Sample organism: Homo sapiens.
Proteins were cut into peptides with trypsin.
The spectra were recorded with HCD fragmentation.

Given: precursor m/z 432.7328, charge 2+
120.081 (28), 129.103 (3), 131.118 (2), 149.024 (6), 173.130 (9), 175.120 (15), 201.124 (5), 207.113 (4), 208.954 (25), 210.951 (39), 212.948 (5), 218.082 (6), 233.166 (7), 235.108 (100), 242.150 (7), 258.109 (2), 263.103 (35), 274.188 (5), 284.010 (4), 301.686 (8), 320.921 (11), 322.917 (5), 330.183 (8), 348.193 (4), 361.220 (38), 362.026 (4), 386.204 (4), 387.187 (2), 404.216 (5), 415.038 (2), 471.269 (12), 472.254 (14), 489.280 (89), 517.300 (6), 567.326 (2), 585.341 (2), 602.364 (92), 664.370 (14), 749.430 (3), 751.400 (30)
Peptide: N[Deamidated]FIQSVR
Probability: 0.99
Mods: deamidation on N1; Chemical formula: C38H61N11O12; Observed mass: 863.451 Da; Order taken from the database: none
Annotation: y1 (175.120) | y2 (274.188) | y3 (361.220) | y4 (489.280) | y5 (602.364) | y5++ (301.686) | y6 (749.430) | b2 (263.103) | y4-H2O (471.269) | y4-NH3 (472.254) | y5-NH3 (585.341) | a2 (235.108) | a3 (348.193) | int(IQ) (242.150) | imm F (120.081)